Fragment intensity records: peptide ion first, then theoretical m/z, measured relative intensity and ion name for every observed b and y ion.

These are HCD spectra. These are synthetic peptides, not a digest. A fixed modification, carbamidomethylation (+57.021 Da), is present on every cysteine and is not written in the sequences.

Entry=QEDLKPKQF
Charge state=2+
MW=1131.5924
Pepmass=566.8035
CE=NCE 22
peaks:
166.09 ... 230 <y1>; 258.11 ... 360 <b2>; 294.14 ... 360 <y2>
373.14 ... 250 <b3>; 484.26 ... 999 <b8^2>; 486.22 ... 230 <b4>
519.29 ... 839 <y4>; 614.31 ... 180 <b5>; 647.39 ... 270 <y5>
760.47 ... 220 <y6>; 839.46 ... 250 <b7>; 875.50 ... 829 <y7>
$$$$

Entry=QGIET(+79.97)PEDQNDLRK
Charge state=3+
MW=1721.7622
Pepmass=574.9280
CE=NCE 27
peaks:
147.11 ... 110 <y1>; 186.09 ... 50 <b2>; 299.17 ... 60 <b3>
387.22 ... 150 <y6^2>; 416.30 ... 90 <y3>; 428.21 ... 30 <b4>
444.73 ... 160 <y7^2>; 557.78 ... 999 <y9^2>; 645.37 ... 90 <y5>
648.29 ... 120 <y10^2>; 712.81 ... 160 <y11^2>; 769.35 ... 70 <y12^2>
773.43 ... 70 <y6>; 788.84 ... 40 <b13^2>; 797.86 ... 110 <y13^2>
888.45 ... 110 <y7>; 1114.55 ... 50 <y9>
$$$$

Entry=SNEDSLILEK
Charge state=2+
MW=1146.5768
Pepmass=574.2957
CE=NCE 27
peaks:
147.11 ... 220 <y1>; 202.08 ... 879 <b2>; 276.16 ... 260 <y2>
331.12 ... 200 <b3>; 389.24 ... 659 <y3>; 446.15 ... 70 <b4>
473.76 ... 20 <y8^2>; 502.32 ... 340 <y4>; 530.78 ... 100 <y9^2>
533.18 ... 30 <b5>; 615.41 ... 220 <y5>; 646.27 ... 60 <b6>
702.44 ... 669 <y6>; 759.35 ... 40 <b7>; 817.47 ... 829 <y7>
872.44 ... 10 <b8>; 946.51 ... 999 <y8>; 1001.48 ... 10 <b9>
1060.55 ... 30 <y9>
$$$$

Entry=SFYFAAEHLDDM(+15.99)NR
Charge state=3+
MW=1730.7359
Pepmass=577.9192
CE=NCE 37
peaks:
145.08 ... 10 <y2^2>; 175.12 ... 270 <y1>; 235.11 ... 999 <b2>
289.16 ... 110 <y2>; 398.17 ... 110 <b3>; 436.20 ... 360 <y3>
458.70 ... 719 <y7^2>; 477.21 ... 30 <b8^2>; 523.22 ... 100 <y8^2>
545.24 ... 20 <b4>; 551.22 ... 320 <y4>; 558.74 ... 260 <y9^2>
594.26 ... 450 <y10^2>; 666.25 ... 609 <y5>; 667.79 ... 270 <y11^2>
749.33 ... 110 <y12^2>; 779.34 ... 639 <y6>; 916.39 ... 310 <y7>
1045.44 ... 120 <y8>; 1116.47 ... 110 <y9>; 1187.51 ... 70 <y10>
$$$$

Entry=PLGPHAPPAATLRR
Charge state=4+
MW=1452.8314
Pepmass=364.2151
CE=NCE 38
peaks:
175.12 ... 509 <y1>; 211.14 ... 90 <b2>; 251.64 ... 320 <b5^2>
262.16 ... 10 <y7^3>; 268.17 ... 260 <b3>; 287.16 ... 30 <b6^2>
294.52 ... 20 <y8^3>; 308.70 ... 30 <y5^2>; 331.22 ... 20 <y2>
335.69 ... 10 <b7^2>; 344.22 ... 100 <y6^2>; 363.88 ... 60 <y10^3>
365.22 ... 140 <b4>; 392.74 ... 999 <y7^2>; 396.23 ... 10 <y11^3>
415.24 ... 10 <y12^3>; 441.27 ... 569 <y8^2>; 444.30 ... 20 <y3>
476.79 ... 200 <y9^2>; 502.28 ... 100 <b5>; 545.32 ... 90 <y10^2>
573.31 ... 40 <b6>; 616.39 ... 70 <y5>; 687.43 ... 110 <y6>
784.48 ... 170 <y7>; 881.53 ... 40 <y8>
$$$$

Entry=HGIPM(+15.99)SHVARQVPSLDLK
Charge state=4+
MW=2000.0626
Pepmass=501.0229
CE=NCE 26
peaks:
147.11 ... 102 <y1>; 260.20 ... 510 <y2>; 308.17 ... 20 <b3>
388.68 ... 41 <b7^2>; 410.88 ... 20 <b11^3>; 443.90 ... 61 <b12^3>
505.26 ... 41 <b14^3>; 542.96 ... 20 <b15^3>; 563.83 ... 41 <y10^2>
565.31 ... 61 <y15^3>; 581.30 ... 999 <b16^3>; 613.37 ... 41 <y11^2>
665.35 ... 102 <b12^2>; 672.39 ... 61 <y6>; 725.41 ... 20 <y13^2>
871.44 ... 61 <b16^2>
$$$$

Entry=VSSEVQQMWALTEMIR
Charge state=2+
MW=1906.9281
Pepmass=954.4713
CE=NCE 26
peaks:
175.12 ... 100 <y1>; 187.11 ... 60 <b2>; 288.20 ... 20 <y2>
403.18 ... 230 <b4>; 419.24 ... 100 <y3>; 502.25 ... 220 <b5>
548.29 ... 90 <y4>; 630.31 ... 220 <b6>; 639.82 ... 50 <y10^2>
649.33 ... 280 <y5>; 758.37 ... 130 <b7>; 762.42 ... 200 <y6>
817.91 ... 30 <y13^2>; 833.45 ... 400 <y7>; 889.41 ... 100 <b8>
1019.53 ... 559 <y8>; 1075.49 ... 20 <b9>; 1146.52 ... 30 <b10>
1150.57 ... 390 <y9>; 1278.63 ... 999 <y10>; 1406.69 ... 280 <y11>
1505.76 ... 60 <y12>
$$$$

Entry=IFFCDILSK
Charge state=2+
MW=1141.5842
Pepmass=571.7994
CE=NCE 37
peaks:
147.11 ... 210 <y1>; 234.14 ... 679 <y2>; 261.16 ... 609 <b2>
347.23 ... 769 <y3>; 368.19 ... 20 <y6^2>; 408.23 ... 30 <b3>
441.72 ... 80 <y7^2>; 460.31 ... 410 <y4>; 515.26 ... 10 <y8^2>
575.34 ... 370 <y5>; 683.29 ... 130 <b5>; 735.37 ... 749 <y6>
796.37 ... 30 <b6>; 882.44 ... 999 <y7>; 1029.51 ... 290 <y8>
$$$$

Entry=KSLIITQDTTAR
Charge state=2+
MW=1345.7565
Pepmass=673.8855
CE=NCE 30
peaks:
175.12 ... 100 <y1>; 216.13 ... 100 <b2>; 329.22 ... 130 <b3>
442.30 ... 240 <b4>; 448.25 ... 210 <y4>; 453.24 ... 20 <y8^2>
555.39 ... 160 <b5>; 563.28 ... 80 <y5>; 566.32 ... 10 <y10^2>
691.34 ... 190 <y6>; 792.38 ... 759 <y7>; 899.52 ... 60 <b8>
905.47 ... 999 <y8>; 1018.55 ... 420 <y9>; 1131.64 ... 280 <y10>
1172.65 ... 10 <b11>; 1218.67 ... 460 <y11>
$$$$

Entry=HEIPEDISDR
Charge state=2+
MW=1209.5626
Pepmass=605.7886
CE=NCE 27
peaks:
175.12 ... 90 <y1>; 267.11 ... 569 <b2>; 380.19 ... 450 <b3>
416.20 ... 30 <y7^2>; 472.74 ... 10 <y8^2>; 490.26 ... 120 <y4>
605.29 ... 110 <y5>; 606.29 ... 899 <b5>; 721.32 ... 60 <b6>
734.33 ... 20 <y6>; 831.38 ... 999 <y7>; 944.47 ... 519 <y8>
1036.46 ... 30 <b9>; 1073.51 ... 240 <y9>
$$$$

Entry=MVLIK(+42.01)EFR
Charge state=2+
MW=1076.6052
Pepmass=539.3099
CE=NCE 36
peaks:
175.12 ... 100 <y1>; 231.12 ... 490 <b2>; 311.17 ... 20 <y4^2>
322.19 ... 230 <y2>; 344.20 ... 110 <b3>; 367.71 ... 70 <y5^2>
424.26 ... 20 <y6^2>; 451.23 ... 120 <y3>; 621.34 ... 649 <y4>
734.42 ... 539 <y5>; 847.50 ... 999 <y6>; 946.57 ... 150 <y7>
$$$$

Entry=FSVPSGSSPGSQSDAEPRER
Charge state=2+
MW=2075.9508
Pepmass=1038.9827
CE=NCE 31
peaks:
175.12 ... 170 <y1>; 235.11 ... 30 <b2>; 304.16 ... 60 <y2>
557.32 ... 789 <y4>; 664.81 ... 170 <y12^2>; 708.33 ... 70 <y13^2>
749.35 ... 30 <b8>; 751.85 ... 30 <y14^2>; 757.40 ... 799 <y6>
780.36 ... 70 <y15^2>; 872.40 ... 999 <y17^2>; 921.93 ... 160 <y18^2>
959.45 ... 60 <y8>; 965.45 ... 50 <y19^2>; 1320.57 ... 160 <b14>
1328.62 ... 80 <y12>; 1502.68 ... 20 <y14>; 1520.65 ... 90 <b16>
$$$$